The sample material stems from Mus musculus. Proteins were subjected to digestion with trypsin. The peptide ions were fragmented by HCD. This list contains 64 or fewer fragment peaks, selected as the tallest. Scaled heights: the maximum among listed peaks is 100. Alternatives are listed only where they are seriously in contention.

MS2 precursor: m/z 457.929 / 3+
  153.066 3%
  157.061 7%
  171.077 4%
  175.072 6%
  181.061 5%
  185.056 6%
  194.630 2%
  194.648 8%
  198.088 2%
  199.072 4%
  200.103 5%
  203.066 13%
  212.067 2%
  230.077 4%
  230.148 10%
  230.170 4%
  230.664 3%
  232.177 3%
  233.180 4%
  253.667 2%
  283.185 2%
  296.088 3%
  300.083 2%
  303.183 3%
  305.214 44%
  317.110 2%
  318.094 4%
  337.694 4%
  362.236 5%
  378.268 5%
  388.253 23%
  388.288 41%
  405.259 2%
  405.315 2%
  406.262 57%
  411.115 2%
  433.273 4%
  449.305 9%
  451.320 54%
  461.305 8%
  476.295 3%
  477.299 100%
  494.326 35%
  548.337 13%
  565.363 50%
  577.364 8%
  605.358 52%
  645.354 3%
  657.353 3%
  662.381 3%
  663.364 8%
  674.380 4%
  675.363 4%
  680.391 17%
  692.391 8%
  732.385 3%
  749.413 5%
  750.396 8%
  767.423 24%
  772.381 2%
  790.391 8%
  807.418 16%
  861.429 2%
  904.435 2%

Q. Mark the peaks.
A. 451.320 is y1 +K[TMTpro] | 565.363 is y2 +N | 283.185 is y2^2 | 680.391 is y3 +D | 767.423 is y4 +S | 406.262 is b1 +[TMTpro]-T | 477.299 is b2 +A | 605.358 is b3 +Q | 692.391 is b4 +S | 807.418 is b5 +D | 548.337 is y2-17 | 662.381 is y3-18 | 663.364 is y3-17 | 749.413 is y4-18 | 750.396 is y4-17 | 674.380 is b4-18 | 675.363 is b4-17 | 790.391 is b5-17 | 904.435 is b6-17 | 378.268 is a1 | 449.305 is a2 | 577.364 is a3 | 175.072 is internal SD-28 | 185.056 is internal SD-18 | 200.103 is internal AQ | 203.066 is internal SD | 230.077 is internal DN | 317.110 is internal SDN | 305.214 is intact tag

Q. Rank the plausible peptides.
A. {"[TMTpro]-TAQSDNK[TMTpro]": "near certain, 99%"}

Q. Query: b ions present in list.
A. b1, b2, b3, b4 and b5.